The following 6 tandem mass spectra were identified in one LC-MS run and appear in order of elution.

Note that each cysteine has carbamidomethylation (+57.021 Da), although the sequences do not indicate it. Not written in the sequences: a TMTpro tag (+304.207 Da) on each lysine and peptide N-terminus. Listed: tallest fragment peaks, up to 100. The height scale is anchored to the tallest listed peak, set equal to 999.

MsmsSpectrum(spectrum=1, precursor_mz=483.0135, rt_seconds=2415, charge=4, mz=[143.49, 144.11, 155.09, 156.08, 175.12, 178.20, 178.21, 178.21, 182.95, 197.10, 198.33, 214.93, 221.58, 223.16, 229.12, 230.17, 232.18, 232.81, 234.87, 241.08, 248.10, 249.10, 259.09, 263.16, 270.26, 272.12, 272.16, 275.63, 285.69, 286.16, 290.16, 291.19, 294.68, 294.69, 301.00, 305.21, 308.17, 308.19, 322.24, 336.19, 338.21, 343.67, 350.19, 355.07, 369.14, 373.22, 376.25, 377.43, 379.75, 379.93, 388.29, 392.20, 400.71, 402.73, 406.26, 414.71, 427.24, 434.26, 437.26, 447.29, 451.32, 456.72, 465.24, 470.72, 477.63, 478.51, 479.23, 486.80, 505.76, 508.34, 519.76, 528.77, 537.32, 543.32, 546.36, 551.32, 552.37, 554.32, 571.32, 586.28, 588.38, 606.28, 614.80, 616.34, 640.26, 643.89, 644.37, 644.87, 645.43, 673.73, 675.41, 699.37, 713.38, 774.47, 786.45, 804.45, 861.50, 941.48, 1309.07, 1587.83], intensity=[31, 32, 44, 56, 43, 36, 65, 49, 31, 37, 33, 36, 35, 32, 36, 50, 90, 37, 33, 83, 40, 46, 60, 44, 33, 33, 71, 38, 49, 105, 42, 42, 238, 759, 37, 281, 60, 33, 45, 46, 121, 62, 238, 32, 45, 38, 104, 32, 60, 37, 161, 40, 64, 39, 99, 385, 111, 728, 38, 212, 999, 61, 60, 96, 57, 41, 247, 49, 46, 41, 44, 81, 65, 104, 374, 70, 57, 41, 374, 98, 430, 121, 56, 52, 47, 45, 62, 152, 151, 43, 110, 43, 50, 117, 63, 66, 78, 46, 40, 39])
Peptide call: EHQEEVDGLHK
Reliability: 0.99
Runners-up: none
What each peak is: 229.12 [internal EV] | 241.08 [internal EE-H2O] | 259.09 [internal EE] | 272.12 [internal VDG] | 286.16 [b2++] | 294.69 [y2++] | 305.21 [whole tag] | 308.17 [internal GLH] | 350.19 [b3++] | 379.75 [y4++] | 406.26 [a1] | 414.71 [b4++] | 434.26 [b1] | 437.26 [y5++] | 451.32 [y1] | 470.72 [b5-NH3++] | 478.51 [parent-H2O++++] | 479.23 [b5++] | 486.80 [y6++] | 519.76 [b6-H2O++] | 528.77 [b6++] | 543.32 [a2] | 551.32 [y7++] | 571.32 [b2] | 586.28 [b7++] | 588.38 [y2] | 606.28 [b8-NH3++] | 614.80 [b8++] | 699.37 [b3]

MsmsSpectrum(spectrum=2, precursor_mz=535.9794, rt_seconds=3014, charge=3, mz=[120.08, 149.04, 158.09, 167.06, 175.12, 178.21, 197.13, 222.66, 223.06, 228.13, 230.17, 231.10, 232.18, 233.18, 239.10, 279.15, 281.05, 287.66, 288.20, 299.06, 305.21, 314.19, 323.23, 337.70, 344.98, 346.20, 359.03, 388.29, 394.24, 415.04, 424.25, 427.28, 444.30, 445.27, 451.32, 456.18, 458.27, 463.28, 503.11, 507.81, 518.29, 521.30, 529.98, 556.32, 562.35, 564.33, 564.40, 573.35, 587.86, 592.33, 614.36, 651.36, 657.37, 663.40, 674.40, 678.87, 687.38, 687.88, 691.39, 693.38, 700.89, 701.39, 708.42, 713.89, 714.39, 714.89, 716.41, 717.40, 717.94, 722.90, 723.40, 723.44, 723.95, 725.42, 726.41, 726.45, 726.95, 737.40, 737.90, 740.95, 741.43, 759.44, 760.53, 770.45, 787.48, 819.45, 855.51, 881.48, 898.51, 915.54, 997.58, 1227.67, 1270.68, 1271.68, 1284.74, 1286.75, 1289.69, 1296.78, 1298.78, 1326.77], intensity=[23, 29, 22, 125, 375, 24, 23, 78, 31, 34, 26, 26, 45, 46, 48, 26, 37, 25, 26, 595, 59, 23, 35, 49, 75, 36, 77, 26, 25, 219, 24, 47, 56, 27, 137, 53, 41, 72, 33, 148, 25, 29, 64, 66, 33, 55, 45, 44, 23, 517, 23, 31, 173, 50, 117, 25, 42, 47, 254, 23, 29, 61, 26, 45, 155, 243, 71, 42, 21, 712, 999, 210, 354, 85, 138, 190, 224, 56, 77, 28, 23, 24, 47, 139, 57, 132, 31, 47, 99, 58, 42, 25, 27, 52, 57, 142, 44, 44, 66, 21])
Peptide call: GTEVQLTELRR
Reliability: 0.99
Runners-up: none
What each peak is: 158.09 [y1-NH3] | 175.12 [y1] | 222.66 [y3++] | 305.21 [whole tag] | 314.19 [y2-NH3] | 337.70 [y5++] | 394.24 [y6++] | 427.28 [y3-NH3] | 444.30 [y3] | 445.27 [b2-H2O] | 458.27 [y7++] | 463.28 [b2] | 507.81 [y8++] | 529.98 [parent-H2O+++] | 556.32 [y4-NH3] | 564.33 [a3] | 573.35 [y4] | 592.33 [b3] | 657.37 [y5-NH3] | 663.40 [a4] | 674.40 [y5] | 691.39 [b4] | 716.41 [b10++] | 770.45 [y6-NH3] | 787.48 [y6] | 819.45 [b5] | 898.51 [y7-NH3] | 915.54 [y7] | 997.58 [y8-NH3] | 1227.67 [y10-NH3]

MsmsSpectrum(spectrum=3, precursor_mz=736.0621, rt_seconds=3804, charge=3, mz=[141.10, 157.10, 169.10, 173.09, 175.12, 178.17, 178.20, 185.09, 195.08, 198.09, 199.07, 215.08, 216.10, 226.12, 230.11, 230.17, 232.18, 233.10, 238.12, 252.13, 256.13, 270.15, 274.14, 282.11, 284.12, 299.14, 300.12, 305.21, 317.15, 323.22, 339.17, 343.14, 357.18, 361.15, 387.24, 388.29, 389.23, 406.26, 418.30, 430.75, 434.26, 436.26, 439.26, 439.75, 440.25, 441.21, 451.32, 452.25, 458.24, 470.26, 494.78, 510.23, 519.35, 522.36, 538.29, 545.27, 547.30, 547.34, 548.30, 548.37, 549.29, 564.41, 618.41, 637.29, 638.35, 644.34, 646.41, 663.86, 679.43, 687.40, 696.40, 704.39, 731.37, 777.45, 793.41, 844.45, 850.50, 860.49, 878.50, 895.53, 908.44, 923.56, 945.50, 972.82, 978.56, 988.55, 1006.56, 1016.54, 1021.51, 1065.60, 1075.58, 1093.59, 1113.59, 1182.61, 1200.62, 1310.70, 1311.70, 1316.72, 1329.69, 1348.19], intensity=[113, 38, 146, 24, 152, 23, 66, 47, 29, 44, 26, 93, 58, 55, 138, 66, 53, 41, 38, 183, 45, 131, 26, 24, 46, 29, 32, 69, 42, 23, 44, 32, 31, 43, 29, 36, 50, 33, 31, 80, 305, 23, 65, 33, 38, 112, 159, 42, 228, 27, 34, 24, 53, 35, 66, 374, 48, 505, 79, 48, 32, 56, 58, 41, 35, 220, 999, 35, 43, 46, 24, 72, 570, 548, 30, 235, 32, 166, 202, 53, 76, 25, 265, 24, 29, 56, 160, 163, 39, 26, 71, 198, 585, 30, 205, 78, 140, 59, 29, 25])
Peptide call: DIIMTQSPATLSVTPGDR
Reliability: 0.98
Runners-up: none
What each peak is: 141.10 [internal PA-CO] | 157.10 [internal SP-CO] | 169.10 [internal PA] | 173.09 [internal AT] | 175.12 [y1] | 185.09 [internal SP] | 198.09 [internal QS-H2O] | 215.08 [internal MT-H2O] | 216.10 [internal QS] | 230.11 [internal TQ] | 233.10 [internal MT] | 238.12 [internal SPA-H2O] | 252.13 [internal PAT-H2O] | 256.13 [internal SPA] | 270.15 [internal PAT] | 299.14 [internal TQS-H2O] | 305.21 [whole tag] | 317.15 [internal TQS] | 343.14 [internal MTQ-H2O] | 357.18 [internal SPAT] | 361.15 [internal MTQ] | 470.26 [internal PATLS] | 545.27 [y5] | 548.30 [y11-H2O++] | 618.41 [a3] | 644.34 [y6] | 646.41 [b3] | 731.37 [y7] | 777.45 [b4] | 844.45 [y8] | 850.50 [a5] | 860.49 [b5-H2O] | 878.50 [b5] | 945.50 [y9] | 978.56 [a6] | 988.55 [b6-H2O] | 1006.56 [b6] | 1016.54 [y10] | 1065.60 [a7] | 1075.58 [b7-H2O] | 1093.59 [b7] | 1113.59 [y11] | 1182.61 [y12-H2O] | 1200.62 [y12]

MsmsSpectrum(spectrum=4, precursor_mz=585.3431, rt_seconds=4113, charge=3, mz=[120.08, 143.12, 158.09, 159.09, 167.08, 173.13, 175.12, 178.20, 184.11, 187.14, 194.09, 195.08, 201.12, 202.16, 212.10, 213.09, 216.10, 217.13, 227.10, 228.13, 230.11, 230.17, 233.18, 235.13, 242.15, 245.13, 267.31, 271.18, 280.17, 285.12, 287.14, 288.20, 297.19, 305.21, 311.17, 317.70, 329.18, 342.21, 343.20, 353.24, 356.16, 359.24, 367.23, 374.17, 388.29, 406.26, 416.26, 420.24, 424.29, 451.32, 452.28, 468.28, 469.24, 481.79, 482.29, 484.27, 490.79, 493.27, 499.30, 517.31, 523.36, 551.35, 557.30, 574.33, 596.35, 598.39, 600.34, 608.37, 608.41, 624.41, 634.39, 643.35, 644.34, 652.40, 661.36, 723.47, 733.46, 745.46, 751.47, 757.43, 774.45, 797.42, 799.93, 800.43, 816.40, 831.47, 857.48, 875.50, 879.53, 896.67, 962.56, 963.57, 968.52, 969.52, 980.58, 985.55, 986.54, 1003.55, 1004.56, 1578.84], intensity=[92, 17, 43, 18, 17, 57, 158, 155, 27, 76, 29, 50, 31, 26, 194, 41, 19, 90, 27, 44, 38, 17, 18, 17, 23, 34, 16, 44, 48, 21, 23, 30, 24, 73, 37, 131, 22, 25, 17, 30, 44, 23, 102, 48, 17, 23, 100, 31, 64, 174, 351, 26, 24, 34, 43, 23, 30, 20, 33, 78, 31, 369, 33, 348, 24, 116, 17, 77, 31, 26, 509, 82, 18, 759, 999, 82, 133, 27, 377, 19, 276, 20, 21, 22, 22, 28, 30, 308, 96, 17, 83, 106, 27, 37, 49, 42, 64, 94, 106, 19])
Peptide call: FVTVQTISGTGALR
Reliability: 0.99
Runners-up: none
What each peak is: 120.08 [imm. F] | 158.09 [y1-NH3] | 173.13 [internal VT-CO] | 175.12 [y1] | 201.12 [internal VT] | 212.10 [internal QT-H2O] | 216.10 [internal GTG] | 228.13 [internal VQ] | 230.11 [internal QT] | 242.15 [internal GAL] | 271.18 [y2-NH3] | 287.14 [internal GTGA] | 288.20 [y2] | 305.21 [whole tag] | 311.17 [internal TVQ-H2O] | 329.18 [internal TVQ] | 342.21 [y3-NH3] | 343.20 [internal QTI] | 359.24 [y3] | 416.26 [y4] | 424.29 [a1] | 452.28 [b1] | 493.27 [y10-H2O++] | 499.30 [y5-H2O] | 517.31 [y5] | 523.36 [a2] | 551.35 [b2] | 557.30 [y6-NH3] | 574.33 [y6] | 624.41 [a3] | 634.39 [b3-H2O] | 643.35 [y7-H2O] | 644.34 [y7-NH3] | 652.40 [b3] | 661.36 [y7] | 723.47 [a4] | 733.46 [b4-H2O] | 751.47 [b4] | 774.45 [y8] | 857.48 [y9-H2O] | 875.50 [y9] | 879.53 [b5] | 962.56 [b6-H2O] | 980.58 [b6] | 985.55 [y10-H2O] | 986.54 [y10-NH3] | 1003.55 [y10] | 1004.56 [y10 M+1]

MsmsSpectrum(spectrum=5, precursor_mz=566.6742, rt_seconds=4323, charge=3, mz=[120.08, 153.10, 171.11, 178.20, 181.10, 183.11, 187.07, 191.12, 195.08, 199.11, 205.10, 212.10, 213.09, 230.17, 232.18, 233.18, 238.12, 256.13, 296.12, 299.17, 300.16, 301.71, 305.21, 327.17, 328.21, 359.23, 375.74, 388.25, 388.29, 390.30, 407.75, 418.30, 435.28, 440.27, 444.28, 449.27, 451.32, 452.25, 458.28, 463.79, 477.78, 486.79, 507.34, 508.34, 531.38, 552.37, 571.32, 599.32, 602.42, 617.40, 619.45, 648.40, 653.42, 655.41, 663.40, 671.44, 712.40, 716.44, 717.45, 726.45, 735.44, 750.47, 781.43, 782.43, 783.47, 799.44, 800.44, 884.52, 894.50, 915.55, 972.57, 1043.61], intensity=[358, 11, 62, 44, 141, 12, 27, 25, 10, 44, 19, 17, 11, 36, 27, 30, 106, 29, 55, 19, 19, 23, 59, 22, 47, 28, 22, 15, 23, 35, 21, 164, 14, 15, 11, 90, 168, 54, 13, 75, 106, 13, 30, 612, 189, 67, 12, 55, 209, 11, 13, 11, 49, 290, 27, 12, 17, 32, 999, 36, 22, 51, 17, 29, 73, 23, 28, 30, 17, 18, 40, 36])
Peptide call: LLADPTGAFGK
Reliability: 0.99
Runners-up: none
What each peak is: 120.08 [imm. F] | 171.11 [internal PT-CO] | 181.10 [internal PT-H2O] | 187.07 [internal AD] | 199.11 [internal PT] | 205.10 [internal FG] | 213.09 [internal DP] | 238.12 [internal PTG-H2O] | 256.13 [internal PTG] | 300.16 [internal LAD] | 305.21 [whole tag] | 327.17 [internal PTGA] | 328.21 [y3++] | 390.30 [a1] | 418.30 [b1] | 451.32 [y1] | 508.34 [y2] | 531.38 [b2] | 602.42 [b3] | 655.41 [y3] | 717.45 [b4] | 726.45 [y4] | 783.47 [y5] | 884.52 [y6] | 915.55 [b6] | 972.57 [b7] | 1043.61 [b8]
Likely also present: M[+15.9949]FLSFPTTK, 3+, precursor 565.99. Ions: 552.37 [y2] | 599.32 [b2] | 653.42 [y3] | 712.40 [b3] | 750.47 [y4] | 799.44 [b4]

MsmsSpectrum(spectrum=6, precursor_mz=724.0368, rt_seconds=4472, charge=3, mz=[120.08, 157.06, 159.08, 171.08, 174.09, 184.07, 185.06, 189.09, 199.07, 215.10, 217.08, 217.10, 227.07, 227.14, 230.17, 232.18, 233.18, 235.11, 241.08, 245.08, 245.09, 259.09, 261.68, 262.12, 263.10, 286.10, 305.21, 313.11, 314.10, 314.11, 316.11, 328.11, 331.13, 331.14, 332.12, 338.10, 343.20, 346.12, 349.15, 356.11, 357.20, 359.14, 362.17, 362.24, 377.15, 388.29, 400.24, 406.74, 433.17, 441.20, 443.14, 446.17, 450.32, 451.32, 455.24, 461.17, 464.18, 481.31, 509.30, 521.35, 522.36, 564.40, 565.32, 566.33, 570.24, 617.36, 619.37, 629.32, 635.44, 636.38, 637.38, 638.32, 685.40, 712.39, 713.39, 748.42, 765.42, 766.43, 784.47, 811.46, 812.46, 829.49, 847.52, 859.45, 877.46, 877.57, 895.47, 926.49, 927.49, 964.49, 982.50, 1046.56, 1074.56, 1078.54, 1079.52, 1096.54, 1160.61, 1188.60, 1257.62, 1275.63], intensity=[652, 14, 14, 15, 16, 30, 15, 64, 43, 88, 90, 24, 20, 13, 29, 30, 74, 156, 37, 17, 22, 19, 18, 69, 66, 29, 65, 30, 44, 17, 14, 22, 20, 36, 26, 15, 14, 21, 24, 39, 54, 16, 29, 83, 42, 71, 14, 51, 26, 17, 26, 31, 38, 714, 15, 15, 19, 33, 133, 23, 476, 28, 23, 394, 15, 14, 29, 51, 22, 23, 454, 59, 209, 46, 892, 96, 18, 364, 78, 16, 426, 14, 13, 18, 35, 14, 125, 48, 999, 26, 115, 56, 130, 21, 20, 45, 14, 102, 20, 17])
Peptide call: GFGFVDFNSEEDAK
Reliability: 0.99
Runners-up: none
What each peak is: 120.08 [imm. F] | 189.09 [internal SE-CO] | 199.07 [internal SE-H2O] | 215.10 [internal VD] | 217.08 [internal SE] | 227.07 [internal ED-H2O] | 235.11 [internal DF-CO] | 241.08 [internal EE-H2O] | 245.08 [internal ED] | 259.09 [internal EE] | 261.68 [y2++] | 262.12 [internal FN] | 263.10 [internal DF] | 305.21 [whole tag] | 313.11 [internal NSE-H2O] | 316.11 [internal EDA] | 328.11 [internal SEE-H2O] | 331.13 [internal NSE] | 331.14 [internal FNS-H2O] | 346.12 [internal SEE] | 349.15 [internal FNS] | 362.17 [internal FVD] | 362.24 [b1] | 377.15 [internal DFN] | 451.32 [y1] | 464.18 [internal DFNS] | 481.31 [a2] | 509.30 [b2] | 522.36 [y2] | 566.33 [b3] | 619.37 [y3-H2O] | 637.38 [y3] | 685.40 [a4] | 713.39 [b4] | 748.42 [y4-H2O] | 766.43 [y4] | 784.47 [a5] | 812.46 [b5] | 877.46 [y5-H2O] | 895.47 [y5] | 927.49 [b6] | 964.49 [y6-H2O] | 982.50 [y6] | 1046.56 [a7] | 1074.56 [b7] | 1078.54 [y7-H2O] | 1079.52 [y7-NH3] | 1096.54 [y7] | 1160.61 [a8] | 1188.60 [b8] | 1257.62 [b9-H2O] | 1275.63 [b9]

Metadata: The origin of the sample is Mus musculus. Sample details: strain: 3T3-L1; material: preadipocytes; method: TMTpro labelling, no fractionation. Proteins were subjected to digestion with trypsin. Fragmentation by HCD.